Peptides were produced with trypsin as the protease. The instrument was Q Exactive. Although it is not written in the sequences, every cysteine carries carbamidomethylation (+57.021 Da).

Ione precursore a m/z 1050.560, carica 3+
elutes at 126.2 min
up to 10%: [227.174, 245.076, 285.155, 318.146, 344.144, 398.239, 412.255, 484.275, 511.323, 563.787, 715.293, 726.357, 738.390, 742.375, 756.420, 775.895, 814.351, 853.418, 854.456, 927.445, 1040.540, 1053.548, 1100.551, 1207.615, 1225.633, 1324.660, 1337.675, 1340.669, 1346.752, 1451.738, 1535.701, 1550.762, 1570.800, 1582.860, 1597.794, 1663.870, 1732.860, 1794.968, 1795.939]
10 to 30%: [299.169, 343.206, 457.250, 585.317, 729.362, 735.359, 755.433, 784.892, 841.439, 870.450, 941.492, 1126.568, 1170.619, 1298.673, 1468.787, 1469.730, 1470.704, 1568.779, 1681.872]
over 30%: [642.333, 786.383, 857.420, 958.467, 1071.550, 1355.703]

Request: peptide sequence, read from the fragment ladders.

Precursor m/z = 1050.560, charge = 3+, neutral mass = 3148.658 Da.

y ions, from the C-terminus, starting at water plus a proton (19.018):
y(n) 343.206: +324.188 = a gap (residues unknown)
y(n) 457.250: +114.044 = N
y(n) 642.333: +185.083 = maybe A + N, or G + Q; order not shown
y(n) 729.362: +87.029 = S
y(n) 786.383: +57.021 = G
y(n) 857.420: +71.037 = A
y(n) 958.467: +101.047 = T
y(n) 1071.550: +113.083 = L/I
y(n) 1170.619: +99.069 = V
y(n) 1298.673: +128.054 = Q
y(n) 1355.703: +57.030 = G
y(n) 1468.787: +113.084 = L/I
End of the y ladder to MH+: 1680.88 = a gap (residues unknown)

b-ion ladder, read starting at the N-terminus, from a single proton (1.007):
b2 227.174: +226.167 = a mass that would fit L/I + L/I
b4 484.275: +257.101 = maybe A + W, or C(+57.02) + P, or E + Q; order not shown
b5 585.317: +101.042 = T
b7 755.433: +170.116 = maybe A + V, or G + L/I; order not shown
b8 870.450: +115.017 = D
b9 941.492: +71.042 = A
b11 1126.568: +185.076 = maybe A + N, or G + Q; order not shown
b12 1225.633: +99.065 = V
b13 1340.669: +115.036 = D
b14 1469.730: +129.061 = E
b15 1568.779: +99.049 = V
b16 1681.872: +113.093 = L/I
b17 1794.968: +113.096 = L/I

So far the sequence reads [gap 226.167][gap 257.101]T[gap 170.116]DA[gap 185.076]VDEVLLGQVLTAGS[gap 185.083]N[gap 324.188], with masses in place of the unread parts. L = Leu or Ile.

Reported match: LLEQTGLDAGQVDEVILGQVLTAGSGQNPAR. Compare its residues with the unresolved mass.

LL weighs 226.168, for the gap of 226.167.
EQ weighs 257.101, for the gap of 257.101.
GL weighs 170.106, for the gap of 170.116.
GQ weighs 185.080, for the gap of 185.076.
GQ weighs 185.080, for the gap of 185.083.
PAR weighs 324.191, for the gap of 324.188.
The peptide's calculated mass is 3148.636 Da.

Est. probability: 90%
Fragment matches: b_2 at 227.174 | internal-DE at 245.076 | internal-GQV at 285.155 | internal-LGQ at 299.169 | y_3 at 343.206 | internal-VDE at 344.144 | internal-LGQV at 398.239 | internal-ILGQ at 412.255 | y_4 at 457.250 | b_4 at 484.275 | b_5 at 585.317 | y_6 at 642.333 | y_7 at 729.362 | b_7-NH3 at 738.390 | b_7 at 755.433 | y_8 at 786.383 | b_8-NH3 at 853.418 | y_9 at 857.420 | b_8 at 870.450 | b_9 at 941.492 | y_10 at 958.467 | y_11-H2O at 1053.548 | y_11 at 1071.550 | b_11 at 1126.568 | y_12 at 1170.619 | b_12-H2O at 1207.615 | b_12 at 1225.633 | y_13 at 1298.673 | y_27-H2O^2 at 1324.660 | y_14-H2O at 1337.675 | b_13 at 1340.669 | y_14 at 1355.703 | y_15-NH3 at 1451.738 | y_15 at 1468.787 | b_14 at 1469.730 | b_15-H2O at 1550.762 | b_15 at 1568.779 | b_16-H2O at 1663.870 | b_16 at 1681.872 | b_17 at 1794.968